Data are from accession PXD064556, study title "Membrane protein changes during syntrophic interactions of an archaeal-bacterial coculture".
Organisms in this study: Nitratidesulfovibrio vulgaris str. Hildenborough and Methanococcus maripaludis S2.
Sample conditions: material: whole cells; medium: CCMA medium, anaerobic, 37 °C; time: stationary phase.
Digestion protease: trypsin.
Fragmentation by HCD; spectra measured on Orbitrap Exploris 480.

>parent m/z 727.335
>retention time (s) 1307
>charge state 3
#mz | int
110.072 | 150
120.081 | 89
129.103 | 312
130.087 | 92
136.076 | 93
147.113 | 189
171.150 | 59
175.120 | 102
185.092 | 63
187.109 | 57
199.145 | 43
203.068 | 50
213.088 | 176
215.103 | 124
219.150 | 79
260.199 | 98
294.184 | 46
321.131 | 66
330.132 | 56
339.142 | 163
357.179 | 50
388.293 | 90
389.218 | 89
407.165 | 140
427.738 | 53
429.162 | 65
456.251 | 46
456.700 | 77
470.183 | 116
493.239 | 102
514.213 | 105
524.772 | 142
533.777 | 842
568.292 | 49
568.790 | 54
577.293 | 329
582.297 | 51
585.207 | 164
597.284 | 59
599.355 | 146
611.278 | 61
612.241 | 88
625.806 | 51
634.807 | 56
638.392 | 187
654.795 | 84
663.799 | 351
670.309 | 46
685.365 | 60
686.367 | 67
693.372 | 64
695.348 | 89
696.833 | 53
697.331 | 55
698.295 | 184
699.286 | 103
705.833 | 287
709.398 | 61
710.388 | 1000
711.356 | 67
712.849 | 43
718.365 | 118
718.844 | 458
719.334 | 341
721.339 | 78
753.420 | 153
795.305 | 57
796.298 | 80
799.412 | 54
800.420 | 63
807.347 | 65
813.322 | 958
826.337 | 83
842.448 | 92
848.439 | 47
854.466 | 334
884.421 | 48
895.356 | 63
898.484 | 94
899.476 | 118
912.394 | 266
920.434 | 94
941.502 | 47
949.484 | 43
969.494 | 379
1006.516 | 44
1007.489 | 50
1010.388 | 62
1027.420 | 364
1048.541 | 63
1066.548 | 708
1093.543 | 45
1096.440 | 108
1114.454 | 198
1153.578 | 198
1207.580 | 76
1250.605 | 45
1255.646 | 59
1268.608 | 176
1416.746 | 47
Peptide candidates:
1) NSHMDLDVDSPDTDSYKLK (99%)
Share of listed intensity explained: 60%
Protein match: ATP/GTP-binding site motif A (P-loop):Molybdopterin-guanine dinucleotide biosynthesis protein (mobB, Q6LXB1)
Residues: 36-54
What each peak is:
mz,ion
813.322,b7
533.777,y9++
1066.548,y9
969.494,y8
1027.420,b9
854.466,y7
577.293,y10++
129.103,y1-H2O
912.394,b8
1114.454,b10
1153.578,y10
147.113,y1
638.392,y5
698.295,b6
213.088,PD internal
1268.608,y11
585.207,b5
339.142,b3
753.420,y6
110.072,immonium H
524.772,y9-H2O++
407.165,b7++
215.103,DV internal
470.183,b4
1096.440,b10-H2O
514.213,b9++
260.199,y2
136.076,immonium Y
130.087,y1-NH3
388.293,y3
796.298,b7-NH3
456.700,b8++
321.131,b3-H2O
429.162,PDTD internal
1048.541,y9-H2O
185.092,SP internal
1010.388,b9-NH3
795.305,b7-H2O
187.109,DV-CO internal
634.807,y11++
330.132,DVD internal
568.790,y10-H2O++ iso1
427.738,y7++
625.806,y11-H2O++
203.068,DS internal
568.292,y10-H2O++
1250.605,y11-H2O